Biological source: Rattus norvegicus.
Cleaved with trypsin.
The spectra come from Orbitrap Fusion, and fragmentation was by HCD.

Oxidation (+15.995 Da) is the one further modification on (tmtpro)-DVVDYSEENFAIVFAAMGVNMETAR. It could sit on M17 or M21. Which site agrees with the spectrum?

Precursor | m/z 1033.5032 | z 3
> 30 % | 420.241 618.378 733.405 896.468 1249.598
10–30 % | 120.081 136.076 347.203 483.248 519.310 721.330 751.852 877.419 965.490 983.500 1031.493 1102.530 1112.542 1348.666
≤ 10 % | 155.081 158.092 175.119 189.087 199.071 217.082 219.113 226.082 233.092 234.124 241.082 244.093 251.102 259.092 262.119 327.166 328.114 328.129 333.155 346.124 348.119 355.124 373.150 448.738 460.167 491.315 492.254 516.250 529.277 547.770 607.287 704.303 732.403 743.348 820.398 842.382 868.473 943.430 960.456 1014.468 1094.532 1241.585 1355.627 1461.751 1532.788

The modification is assigned to M17: (tmtpro)-DVVDYSEENFAIVFAAM(ox)GVNMETAR. y5 at 607.287, y6 at 721.330 and y8 at 877.419 can be explained by M17 but not by M21.

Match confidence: 90%
Assignments:
  733.405 b4
  618.378 b3
  896.468 b5
  1249.598 y12-CH4SO
  420.241 b1
  519.310 b2
  136.076 imm Y
  120.081 imm F
  1102.530 y11-CH4SO
  1348.666 y13-CH4SO
  1031.493 y10-CH4SO
  983.500 b6
  965.490 b6-H2O
  1112.542 b7
  721.330 y6
  877.419 y8
  347.203 y3
  1241.585 b8
  217.082 internal-SE
  1355.627 b9
  226.082 internal-EN-H2O
  1461.751 y14-CH4SO
  241.082 internal-EE-H2O
  175.119 y1
  199.071 internal-SE-H2O
  346.124 internal-SEE
  259.092 internal-EE
  960.456 y9-CH4SO
  1532.788 y15-CH4SO
  244.093 internal-EN
  262.119 internal-NF
  1094.532 b7-H2O
  251.102 internal-YS
  233.092 internal-YS-H2O
  333.155 internal-NFA
  460.167 internal-SEEN
  868.473 a5
  704.303 y6-NH3
  607.287 y5
  328.114 internal-SEE-H2O
  219.113 internal-FA
  189.087 internal-SE-CO
  491.315 a2
  234.124 internal-NF-CO
  820.398 y7
  158.092 y1-NH3